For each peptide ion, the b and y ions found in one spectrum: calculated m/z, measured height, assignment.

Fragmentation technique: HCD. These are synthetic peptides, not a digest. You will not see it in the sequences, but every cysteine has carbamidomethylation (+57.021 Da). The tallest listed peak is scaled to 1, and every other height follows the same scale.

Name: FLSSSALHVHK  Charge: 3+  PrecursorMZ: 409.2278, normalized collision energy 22
147.1128 [0.07] (y1)
261.1598 [0.13] (b2)
284.1717 [0.03] (y2)
396.2298 [0.05] (y7^2)
439.7458 [0.07] (y8^2)
483.2618 [1.00] (y9^2)
520.2991 [0.04] (y4)
539.8038 [0.17] (y10^2)
791.4523 [0.04] (y7)

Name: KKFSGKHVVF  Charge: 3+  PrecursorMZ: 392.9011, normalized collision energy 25
129.1022 [0.21] (b2^2)
166.0863 [1.00] (y1)
257.1972 [0.05] (b2)
265.1547 [0.11] (y2)
364.2231 [0.01] (y3)
387.2189 [0.40] (y7^2)
407.2401 [0.10] (b7^2)
456.7743 [0.72] (b8^2)
460.7531 [0.02] (y8^2)
491.2976 [0.01] (b4)
506.3085 [0.95] (b9^2)
524.8005 [0.12] (y9^2)
548.3191 [0.01] (b5)
676.4141 [0.03] (b6)
686.3984 [0.02] (y6)
773.4304 [0.02] (y7)
912.5414 [0.02] (b8)

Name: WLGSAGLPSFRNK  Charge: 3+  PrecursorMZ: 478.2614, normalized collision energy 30
131.0815 [0.01] (y2^2)
147.1128 [0.05] (y1)
261.1557 [0.03] (y2)
282.6663 [0.01] (y4^2)
300.1707 [0.05] (b2)
357.1921 [0.03] (b3)
374.7086 [0.38] (y6^2)
417.2568 [0.01] (y3)
431.2507 [0.02] (y7^2)
459.7614 [0.04] (y8^2)
495.2800 [0.07] (y9^2)
538.7960 [0.04] (y10^2)
564.3253 [0.06] (y4)
567.3067 [0.21] (y11^2)
572.2827 [0.02] (b6)
623.8488 [0.12] (y12^2)
651.3573 [0.16] (y5)
748.4100 [1.00] (y6)
861.4941 [0.03] (y7)
918.5156 [0.07] (y8)
989.5527 [0.02] (y9)

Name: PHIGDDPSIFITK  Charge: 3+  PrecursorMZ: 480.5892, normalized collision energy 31
147.1128 [0.20] (y1)
235.1190 [0.63] (b2)
248.1605 [0.52] (y2)
254.6601 [0.03] (y4^2)
260.6294 [0.07] (b5^2)
311.2021 [0.05] (y5^2)
318.1428 [0.24] (b6^2)
348.2030 [0.14] (b3)
361.2445 [0.28] (y3)
366.6692 [0.08] (b7^2)
403.2445 [0.43] (y7^2)
405.2245 [0.04] (b4)
410.1852 [0.06] (b8^2)
508.3130 [0.84] (y4)
520.2514 [0.25] (b5)
621.3970 [0.45] (y5)
635.2784 [1.00] (b6)
708.4291 [0.45] (y6)
732.3311 [0.03] (b7)
805.4818 [0.12] (y7)
819.3632 [0.25] (b8)
932.4472 [0.06] (b9)

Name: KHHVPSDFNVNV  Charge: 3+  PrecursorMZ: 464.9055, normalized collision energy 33
118.0863 [0.48] (y1)
232.1292 [0.17] (y2)
251.6479 [0.02] (b4^2)
266.1612 [0.09] (b2)
401.2037 [0.33] (b7^2)
403.2201 [0.13] (b3)
474.7379 [0.41] (b8^2)
502.2885 [0.33] (b4)
531.7594 [1.00] (b9^2)
581.2936 [0.18] (b10^2)
599.3412 [0.03] (b5)
638.3151 [0.06] (b11^2)
801.4002 [0.05] (b7)
948.4686 [0.05] (b8)
1062.5116 [0.07] (b9)

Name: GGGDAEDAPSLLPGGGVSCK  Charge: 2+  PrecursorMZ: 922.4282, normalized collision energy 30
147.1128 [0.04] (y1)
287.0986 [0.06] (b4)
307.1435 [0.04] (y2)
358.1357 [0.14] (b5)
394.1755 [0.08] (y3)
487.1783 [0.02] (b6)
493.2439 [0.02] (y4)
550.2654 [0.02] (y5)
602.2053 [0.03] (b7)
607.2868 [0.04] (y6)
664.3083 [0.06] (y7)
673.2424 [0.16] (b8)
761.3610 [1.00] (y8)
874.4451 [0.18] (y9)
970.4113 [0.08] (b11)
987.5292 [0.03] (y10)
1074.5612 [0.02] (y11)
1083.4952 [0.06] (b12)
1171.6140 [0.41] (y12)
1486.7206 [0.02] (y15)